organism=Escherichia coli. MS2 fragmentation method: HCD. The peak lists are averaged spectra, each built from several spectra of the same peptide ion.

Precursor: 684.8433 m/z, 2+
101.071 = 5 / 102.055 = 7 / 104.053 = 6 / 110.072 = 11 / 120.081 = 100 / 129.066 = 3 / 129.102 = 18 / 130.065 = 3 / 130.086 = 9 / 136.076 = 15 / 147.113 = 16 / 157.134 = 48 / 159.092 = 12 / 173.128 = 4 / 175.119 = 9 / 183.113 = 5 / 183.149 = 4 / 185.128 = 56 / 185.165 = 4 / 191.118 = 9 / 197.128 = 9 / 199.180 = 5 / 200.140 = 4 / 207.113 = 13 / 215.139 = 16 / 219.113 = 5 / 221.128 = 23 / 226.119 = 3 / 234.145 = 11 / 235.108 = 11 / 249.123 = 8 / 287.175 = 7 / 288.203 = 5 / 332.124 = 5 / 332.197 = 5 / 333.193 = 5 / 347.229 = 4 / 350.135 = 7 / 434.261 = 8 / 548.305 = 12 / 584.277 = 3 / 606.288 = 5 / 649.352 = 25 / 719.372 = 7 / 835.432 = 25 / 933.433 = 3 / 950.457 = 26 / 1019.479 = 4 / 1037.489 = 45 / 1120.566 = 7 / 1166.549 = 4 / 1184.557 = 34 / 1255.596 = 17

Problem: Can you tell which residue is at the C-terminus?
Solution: K (lysine).

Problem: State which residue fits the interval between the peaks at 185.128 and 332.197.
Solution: Measured gap 147.069 versus residue mass 147.068: a match to phenylalanine (F).

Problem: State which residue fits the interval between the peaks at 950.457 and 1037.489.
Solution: Gap of 87.032 observed, consistent with residue mass 87.032 for serine (S).

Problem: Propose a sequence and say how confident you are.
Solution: IAFSDWTNSLSK, probability 99%

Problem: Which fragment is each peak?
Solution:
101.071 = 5 ? / 102.055 = 7 ? / 104.053 = 6 ? / 110.072 = 11 ? / 120.081 = 100 imm(F) / 129.066 = 3 ? / 129.102 = 18 y1-H2O / 130.065 = 3 ? / 130.086 = 9 y1-NH3 / 136.076 = 15 ? / 147.113 = 16 y1 / 157.134 = 48 a2 / 159.092 = 12 imm(W) / 173.128 = 4 ? / 175.119 = 9 ? / 183.113 = 5 ? / 183.149 = 4 ? / 185.128 = 56 b2 / 185.165 = 4 ? / 191.118 = 9 internal-AF-CO / 197.128 = 9 ? / 199.180 = 5 ? / 200.140 = 4 ? / 207.113 = 13 internal-FS-CO / 215.139 = 16 ? / 219.113 = 5 internal-AF / 221.128 = 23 ? / 226.119 = 3 ? / 234.145 = 11 y2 / 235.108 = 11 internal-FS / 249.123 = 8 ? / 287.175 = 7 ? / 288.203 = 5 ? / 332.124 = 5 internal-FSD-H2O / 332.197 = 5 b3 / 333.193 = 5 ? / 347.229 = 4 y3 / 350.135 = 7 internal-FSD / 434.261 = 8 y4 / 548.305 = 12 y5 / 584.277 = 3 ? / 606.288 = 5 ? / 649.352 = 25 y6 / 719.372 = 7 ? / 835.432 = 25 y7 / 933.433 = 3 y8-NH3 / 950.457 = 26 y8 / 1019.479 = 4 y9-H2O / 1037.489 = 45 y9 / 1120.566 = 7 ? / 1166.549 = 4 y10-H2O / 1184.557 = 34 y10 / 1255.596 = 17 y11

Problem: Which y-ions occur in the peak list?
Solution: y1, y2, y3, y4, y5, y6, y7, y8, y9, y10 and y11.

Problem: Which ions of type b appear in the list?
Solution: b2 and b3.

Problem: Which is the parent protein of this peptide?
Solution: Cytochrome c-552 (nrfA, P0ABK9), residues 245 to 256.

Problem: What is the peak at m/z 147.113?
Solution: m/z 147.113 = y1; the last residue (K), charge 1+.